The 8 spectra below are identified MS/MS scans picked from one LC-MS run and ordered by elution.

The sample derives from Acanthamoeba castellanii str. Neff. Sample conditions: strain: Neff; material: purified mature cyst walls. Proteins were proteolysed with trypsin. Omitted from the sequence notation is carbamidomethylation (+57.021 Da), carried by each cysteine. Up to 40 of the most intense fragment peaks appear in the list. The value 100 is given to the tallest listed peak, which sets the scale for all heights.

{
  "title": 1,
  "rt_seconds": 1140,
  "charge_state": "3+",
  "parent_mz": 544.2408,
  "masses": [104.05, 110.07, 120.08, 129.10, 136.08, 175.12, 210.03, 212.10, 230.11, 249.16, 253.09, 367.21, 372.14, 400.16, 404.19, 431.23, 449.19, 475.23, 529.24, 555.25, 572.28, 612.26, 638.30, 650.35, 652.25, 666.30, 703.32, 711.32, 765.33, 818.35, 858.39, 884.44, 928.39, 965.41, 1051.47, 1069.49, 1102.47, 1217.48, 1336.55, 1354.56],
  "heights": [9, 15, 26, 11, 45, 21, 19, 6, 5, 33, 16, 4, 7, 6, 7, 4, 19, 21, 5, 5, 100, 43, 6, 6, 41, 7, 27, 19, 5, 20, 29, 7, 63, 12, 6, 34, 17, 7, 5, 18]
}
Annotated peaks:
175.12 y1 +R
404.19 y3 +ND
475.23 y4 +A
572.28 y5 +P
703.32 y6 +M
818.35 y7 +D
965.41 y8 +F
1102.47 y9 +H
1354.56 y11 +HD
529.24 b4
666.30 b5 +H
928.39 b7 +FD
555.25 y5-NH3
1336.55 y11-H2O
249.16 a2
638.30 a5
253.09 int HD
400.16 int DHF
104.05 imm. M
110.07 imm. H
120.08 imm. F
136.08 imm. Y
ID: YIHDHFDMPANDR
Est. probability: 0.99
Alternative assignments: nothing close
Intensity explained: 64%
Bonds covered: 9 of 12
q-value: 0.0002

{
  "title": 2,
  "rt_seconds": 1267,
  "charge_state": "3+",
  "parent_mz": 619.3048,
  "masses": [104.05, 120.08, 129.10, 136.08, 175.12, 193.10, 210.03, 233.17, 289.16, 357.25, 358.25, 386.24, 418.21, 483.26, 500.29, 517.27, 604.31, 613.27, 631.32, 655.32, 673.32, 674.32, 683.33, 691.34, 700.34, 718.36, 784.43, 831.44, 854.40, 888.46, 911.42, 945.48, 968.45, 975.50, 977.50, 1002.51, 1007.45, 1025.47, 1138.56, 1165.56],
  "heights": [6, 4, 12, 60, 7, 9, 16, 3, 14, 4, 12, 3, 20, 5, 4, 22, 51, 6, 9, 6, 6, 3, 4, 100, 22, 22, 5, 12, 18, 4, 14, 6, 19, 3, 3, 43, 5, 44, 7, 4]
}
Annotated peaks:
175.12 y1 +R
289.16 y2 +N
418.21 y3 +E
517.27 y4 +V
604.31 y5 +S
691.34 y6 +S
854.40 y7 +Y
911.42 y8 +G
968.45 y9 +G
1025.47 y10 +G
1138.56 y11 +L
386.24 b4
500.29 b5 +N
631.32 b6 +M
718.36 b7 +S
831.44 b8 +L
888.46 b9 +G
945.48 b10 +G
1002.51 b11 +G
1165.56 b12 +Y
673.32 y6-H2O
674.32 y6-NH3
1007.45 y10-H2O
483.26 b5-NH3
700.34 b7-H2O
104.05 imm. M
136.08 imm. Y
ID: KSVANMSLGGGYSSVENR
Est. probability: 0.99
Alternative assignments: nothing close
Intensity explained: 86%
Bonds covered: 14 of 17
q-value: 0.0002

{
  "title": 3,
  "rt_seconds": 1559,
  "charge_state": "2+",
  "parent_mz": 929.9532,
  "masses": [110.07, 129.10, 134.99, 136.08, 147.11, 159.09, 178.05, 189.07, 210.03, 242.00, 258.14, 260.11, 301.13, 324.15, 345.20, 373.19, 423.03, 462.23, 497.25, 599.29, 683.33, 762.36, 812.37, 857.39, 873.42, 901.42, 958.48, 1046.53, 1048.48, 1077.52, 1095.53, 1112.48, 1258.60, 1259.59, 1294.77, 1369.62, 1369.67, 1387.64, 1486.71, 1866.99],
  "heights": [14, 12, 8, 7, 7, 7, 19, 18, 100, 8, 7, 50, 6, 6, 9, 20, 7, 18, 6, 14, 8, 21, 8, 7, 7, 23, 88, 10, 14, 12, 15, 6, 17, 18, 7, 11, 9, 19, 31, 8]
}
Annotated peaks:
147.11 y1 +K
462.23 y3 +WE
599.29 y4 +H
762.36 y5 +Y
958.48 y7 +PV
1095.53 y8 +H
1258.60 y9 +Y
1387.64 y10 +E
1486.71 y11 +V
189.07 b2 +GM
260.11 b3 +A
373.19 b4 +L
901.42 b8
129.10 y1-H2O
258.14 y2-H2O
1077.52 y8-H2O
1369.62 y10-H2O
345.20 a4
873.42 a8
301.13 int YH
324.15 int HW
497.25 int YHPV
683.33 int PVYHW
812.37 int PVYHWE
110.07 imm. H
136.08 imm. Y
159.09 imm. W
ID: GMALVEYHPVYHWEK
Est. probability: 0.99
Alternative assignments: nothing close
Intensity explained: 68%
Bonds covered: 11 of 14
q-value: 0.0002

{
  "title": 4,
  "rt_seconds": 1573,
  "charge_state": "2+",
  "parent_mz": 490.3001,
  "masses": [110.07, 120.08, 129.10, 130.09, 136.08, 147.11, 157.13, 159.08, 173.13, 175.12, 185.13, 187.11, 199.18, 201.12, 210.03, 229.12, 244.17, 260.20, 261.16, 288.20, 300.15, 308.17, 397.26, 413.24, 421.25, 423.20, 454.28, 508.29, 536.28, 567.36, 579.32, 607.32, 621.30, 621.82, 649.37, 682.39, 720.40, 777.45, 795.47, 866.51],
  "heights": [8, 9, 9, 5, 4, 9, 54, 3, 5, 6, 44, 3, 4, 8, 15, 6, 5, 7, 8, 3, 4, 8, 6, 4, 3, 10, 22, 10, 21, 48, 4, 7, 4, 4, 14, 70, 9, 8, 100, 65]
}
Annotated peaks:
147.11 y1 +K
260.20 y2 +L
397.26 y3 +H
454.28 y4 +G
567.36 y5 +L
682.39 y6 +D
795.47 y7 +L
866.51 y8 +A
185.13 b2 +LA
413.24 b4 +LD
720.40 b7 +LGH
129.10 y1-H2O
130.09 y1-NH3
157.13 a2
201.12 int LD-CO
229.12 int LD
300.15 int ALD
308.17 int LGH
421.25 int LGHL
423.20 int DLGH
110.07 imm. H
ID: LALDLGHLK
Est. probability: 0.99
Alternative assignments: nothing close
Intensity explained: 78%
Bonds covered: 8 of 8
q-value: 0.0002

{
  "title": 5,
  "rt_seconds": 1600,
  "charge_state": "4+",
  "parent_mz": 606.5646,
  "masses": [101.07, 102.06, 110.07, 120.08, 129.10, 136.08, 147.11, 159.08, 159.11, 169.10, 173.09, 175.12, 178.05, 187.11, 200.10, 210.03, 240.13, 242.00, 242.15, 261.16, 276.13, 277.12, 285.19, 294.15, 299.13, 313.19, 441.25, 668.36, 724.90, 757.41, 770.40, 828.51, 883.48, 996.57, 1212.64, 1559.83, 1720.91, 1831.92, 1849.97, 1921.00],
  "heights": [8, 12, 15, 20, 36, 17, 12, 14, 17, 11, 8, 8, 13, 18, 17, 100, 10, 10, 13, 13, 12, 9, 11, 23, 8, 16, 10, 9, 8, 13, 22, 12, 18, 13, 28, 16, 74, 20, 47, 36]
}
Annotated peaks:
147.11 y1 +K
770.40 y7
883.48 y8 +L
996.57 y9 +L
668.36 y12^2 +TTH
724.90 y13^2 +L
1720.91 y16 +GSQ
1849.97 y17 +E
1921.00 y18 +A
187.11 b2 +VS
129.10 y1-H2O
1559.83 y14-NH3
169.10 b2-H2O
240.13 b3-H2O
159.11 a2
159.08 int SA
173.09 int TA
242.15 int QL
101.07 imm. Q
102.06 imm. E
110.07 imm. H
ID: VSASGTAEGSQLTTHLLGMHNAIK
Est. probability: 0.90
Alternative assignments: nothing close
Intensity explained: 54%
Bonds covered: 10 of 23
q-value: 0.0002

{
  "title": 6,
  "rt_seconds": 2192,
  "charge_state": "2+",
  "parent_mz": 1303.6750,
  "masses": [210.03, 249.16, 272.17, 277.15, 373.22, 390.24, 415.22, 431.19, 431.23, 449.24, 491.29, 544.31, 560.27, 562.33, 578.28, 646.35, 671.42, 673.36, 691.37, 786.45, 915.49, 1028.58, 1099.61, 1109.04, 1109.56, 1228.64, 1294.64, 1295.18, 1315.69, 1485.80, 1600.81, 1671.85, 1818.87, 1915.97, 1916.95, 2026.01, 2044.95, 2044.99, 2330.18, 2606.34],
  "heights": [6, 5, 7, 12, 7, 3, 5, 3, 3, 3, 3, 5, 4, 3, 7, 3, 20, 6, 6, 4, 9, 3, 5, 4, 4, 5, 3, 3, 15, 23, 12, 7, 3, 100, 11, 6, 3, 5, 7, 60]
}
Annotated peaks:
272.17 y2 +PR
373.22 y3 +T
671.42 y6 +GKI
786.45 y7 +D
915.49 y8 +E
1028.58 y9 +I
1099.61 y10 +A
1228.64 y11 +E
1315.69 y12 +S
1485.80 y14 +GL
1600.81 y15 +D
1671.85 y16 +A
1915.97 y18 +PF
2044.99 y19 +E
1109.04 y21^2 +TA
2330.18 y22 +L
277.15 b2 +LY
390.24 b3 +L
491.29 b4 +T
562.33 b5 +A
691.37 b6 +E
544.31 b5-H2O
673.36 b6-H2O
249.16 a2
1295.18 precursor-NH3^2
2606.34 precursor
415.22 int LTAE
431.19 int PFAD
449.24 int YLTA
ID: LYLTAEPFADGLSEAIEDGKITPR
Est. probability: 0.99
Alternative assignments: nothing close
Intensity explained: 87%
Bonds covered: 17 of 23
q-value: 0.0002

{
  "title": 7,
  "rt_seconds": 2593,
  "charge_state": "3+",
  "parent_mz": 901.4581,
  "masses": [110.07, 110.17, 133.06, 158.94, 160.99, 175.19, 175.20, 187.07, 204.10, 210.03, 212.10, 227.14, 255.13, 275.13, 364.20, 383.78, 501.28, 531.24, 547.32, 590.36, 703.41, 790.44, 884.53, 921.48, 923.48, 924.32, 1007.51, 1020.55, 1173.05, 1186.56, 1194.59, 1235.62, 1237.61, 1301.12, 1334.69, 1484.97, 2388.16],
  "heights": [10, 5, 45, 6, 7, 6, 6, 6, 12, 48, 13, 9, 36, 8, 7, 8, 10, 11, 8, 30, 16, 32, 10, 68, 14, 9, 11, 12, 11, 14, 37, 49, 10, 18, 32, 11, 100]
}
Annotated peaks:
547.32 y5
703.41 y7 +GV
790.44 y8 +S
921.48 y9 +M
1020.55 y10 +V
1235.62 y12 +SQ
1334.69 y13 +V
1007.51 y19^2
2388.16 y22 +PNY
1194.59 y22^2
212.10 int NP
110.07 imm. H
ID: LSNPNYSDLNHLVSQVMSGVTASLR
Est. probability: 0.90
Alternative assignments: nothing close
Intensity explained: 52%
Bonds covered: 9 of 24
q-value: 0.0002

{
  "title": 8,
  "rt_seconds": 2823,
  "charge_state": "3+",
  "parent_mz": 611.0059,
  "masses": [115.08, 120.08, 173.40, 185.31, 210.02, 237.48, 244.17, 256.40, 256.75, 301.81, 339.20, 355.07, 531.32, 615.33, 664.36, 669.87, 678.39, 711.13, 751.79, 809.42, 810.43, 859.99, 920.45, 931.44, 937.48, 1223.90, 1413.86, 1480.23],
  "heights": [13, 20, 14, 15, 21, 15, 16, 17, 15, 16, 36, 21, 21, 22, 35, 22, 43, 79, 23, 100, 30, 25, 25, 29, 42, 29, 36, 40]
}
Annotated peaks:
244.17 y2 +PK
531.32 y5 +LSS
678.39 y6 +F
809.42 y7 +M
937.48 y8 +Q
920.45 y8-NH3
664.36 b7-H2O
339.20 int PAVA
120.08 imm. F
ID: ELTPAVAVLQMFLSSPK
Est. probability: 0.90
Alternative assignments: nothing close
Intensity explained: 41%
Bonds covered: 5 of 16
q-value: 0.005